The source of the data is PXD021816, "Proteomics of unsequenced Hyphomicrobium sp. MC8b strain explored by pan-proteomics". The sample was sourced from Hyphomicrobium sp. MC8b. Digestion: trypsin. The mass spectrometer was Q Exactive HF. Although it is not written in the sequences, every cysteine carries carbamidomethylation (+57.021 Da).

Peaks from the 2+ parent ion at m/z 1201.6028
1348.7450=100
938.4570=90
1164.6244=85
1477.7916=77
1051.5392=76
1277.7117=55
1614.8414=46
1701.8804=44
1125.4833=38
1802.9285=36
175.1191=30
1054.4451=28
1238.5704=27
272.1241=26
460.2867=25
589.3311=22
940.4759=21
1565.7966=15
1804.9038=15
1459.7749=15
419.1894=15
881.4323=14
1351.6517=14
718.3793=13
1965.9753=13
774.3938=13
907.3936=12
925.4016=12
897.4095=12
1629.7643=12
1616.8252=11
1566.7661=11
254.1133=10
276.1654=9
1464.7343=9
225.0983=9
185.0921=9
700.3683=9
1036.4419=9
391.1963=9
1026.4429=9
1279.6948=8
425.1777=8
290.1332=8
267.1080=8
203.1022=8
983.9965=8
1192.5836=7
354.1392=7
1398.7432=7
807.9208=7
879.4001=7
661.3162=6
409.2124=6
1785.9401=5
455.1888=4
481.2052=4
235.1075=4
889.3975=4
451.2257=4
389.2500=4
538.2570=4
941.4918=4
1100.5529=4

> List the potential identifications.
TTSFYTSHEALLLGYEEALTR
Est. probability: 0.99
Competing matches: none

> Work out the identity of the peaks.
175.1191 = y1 +R, 276.1654 = y2 +T, 389.2500 = y3 +L, 460.2867 = y4 +A, 589.3311 = y5 +E, 718.3793 = y6 +E, 881.4323 = y7 +Y, 938.4570 = y8 +G, 1051.5392 = y9 +L, 1164.6244 = y10 +L, 1277.7117 = y11 +L, 1348.7450 = y12 +A, 1477.7916 = y13 +E, 1614.8414 = y14 +H, 807.9208 = y14²⁺, 1701.8804 = y15 +S, 1802.9285 = y16 +T, 1965.9753 = y17 +Y, 1100.5529 = y19²⁺ +SF, 203.1022 = b2 +TT, 290.1332 = b3 +S, 925.4016 = b8, 1054.4451 = b9 +E, 1125.4833 = b10 +A, 1238.5704 = b11 +L, 1351.6517 = b12 +L, 1464.7343 = b13 +L, 700.3683 = y6-H2O, 1459.7749 = y13-H2O, 185.0921 = b2-H2O, 272.1241 = b3-H2O, 419.1894 = b4-H2O, 907.3936 = b8-H2O, 1036.4419 = b9-H2O, 897.4095 = a8, 1192.5836 = parent-H2O²⁺, 225.0983 = int. SH, 235.1075 = int. SF, 267.1080 = int. HE, 354.1392 = int. SHE, 425.1777 = int. SHEA, 451.2257 = int. HEAL, 455.1888 = int. TSHE

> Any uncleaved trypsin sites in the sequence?
No.

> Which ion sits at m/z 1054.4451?
Peak m/z 1054.4451 -> b9: the first 9 residues (TTSFYTSHE), charge 1+.

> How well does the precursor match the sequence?
The error is +4.5 ppm relative to the theoretical m/z of 1201.5974.

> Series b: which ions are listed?
b2, b3, b8, b9, b10, b11, b12 and b13.